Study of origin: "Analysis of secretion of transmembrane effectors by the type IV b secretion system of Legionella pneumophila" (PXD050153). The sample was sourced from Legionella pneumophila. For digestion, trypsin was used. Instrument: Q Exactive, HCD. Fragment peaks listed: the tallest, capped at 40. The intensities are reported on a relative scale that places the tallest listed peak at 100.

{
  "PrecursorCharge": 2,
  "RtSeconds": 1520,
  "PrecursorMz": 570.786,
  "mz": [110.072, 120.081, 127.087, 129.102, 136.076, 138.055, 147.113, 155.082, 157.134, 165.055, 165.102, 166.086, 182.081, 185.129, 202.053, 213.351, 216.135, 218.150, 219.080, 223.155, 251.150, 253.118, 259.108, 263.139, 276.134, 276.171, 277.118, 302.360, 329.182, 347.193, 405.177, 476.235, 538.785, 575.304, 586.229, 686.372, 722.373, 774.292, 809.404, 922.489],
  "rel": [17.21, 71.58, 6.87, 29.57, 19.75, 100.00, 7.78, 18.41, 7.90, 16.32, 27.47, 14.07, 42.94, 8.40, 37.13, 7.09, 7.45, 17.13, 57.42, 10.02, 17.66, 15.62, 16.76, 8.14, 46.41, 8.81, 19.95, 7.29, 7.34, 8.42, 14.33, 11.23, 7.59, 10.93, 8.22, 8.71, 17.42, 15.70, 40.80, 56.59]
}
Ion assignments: F immonium 120.081, y1-18 129.102, y1 147.113, b2-64 155.082, y2 218.150, b2 219.080, y3-18 329.182, y3 347.193, y4 476.235, precursor-64^2+ 538.785, y5 575.304, y6 722.373, y7 809.404, y8 922.489
Assignment: AM[Oxidation]LSFVQ[Deamidated]EAK [99%]
PTMs: oxidation on M2 and deamidation on Q7; Intensity explained: 42%; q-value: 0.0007